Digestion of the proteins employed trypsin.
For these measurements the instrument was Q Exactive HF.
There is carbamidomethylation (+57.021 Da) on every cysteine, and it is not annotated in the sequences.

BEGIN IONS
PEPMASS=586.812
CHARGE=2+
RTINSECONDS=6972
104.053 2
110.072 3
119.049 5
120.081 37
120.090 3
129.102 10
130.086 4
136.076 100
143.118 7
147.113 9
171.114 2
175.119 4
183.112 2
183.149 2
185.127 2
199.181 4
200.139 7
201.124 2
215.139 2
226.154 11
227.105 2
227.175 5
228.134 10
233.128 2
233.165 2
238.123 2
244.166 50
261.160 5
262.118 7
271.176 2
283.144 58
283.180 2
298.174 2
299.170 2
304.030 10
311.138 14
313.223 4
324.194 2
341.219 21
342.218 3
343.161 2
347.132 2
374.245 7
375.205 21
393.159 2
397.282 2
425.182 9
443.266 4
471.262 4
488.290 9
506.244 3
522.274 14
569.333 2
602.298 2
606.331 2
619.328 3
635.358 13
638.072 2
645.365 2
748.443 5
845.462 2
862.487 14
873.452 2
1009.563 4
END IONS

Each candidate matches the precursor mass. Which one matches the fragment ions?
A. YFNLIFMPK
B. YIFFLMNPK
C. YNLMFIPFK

A
Compare the matched b and y ions: 10 for A, 4 for B and 2 for C.

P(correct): 0.99
Peak annotations: imm(Y) (136.076) | a2 (283.144) | y2 (244.166) | imm(F) (120.081) | internal NLI (341.219) | y3 (375.205) | y7 (862.487) | y4 (522.274) | b2 (311.138) | y5 (635.358) | y2-H2O (226.154) | internal NL (228.134) | y1-H2O (129.102) | y1 (147.113) | internal FNLI (488.290) | b3 (425.182) | internal FN (262.118) | internal NL-CO (200.139) | internal LIF (374.245) | internal IF (261.160) | y6 (748.443) | internal LI (227.175) | y8 (1009.563) | y1-NH3 (130.086) | internal LI-CO (199.181) | y7-NH3 (845.462) | internal IF-CO (233.165) | imm(M) (104.053)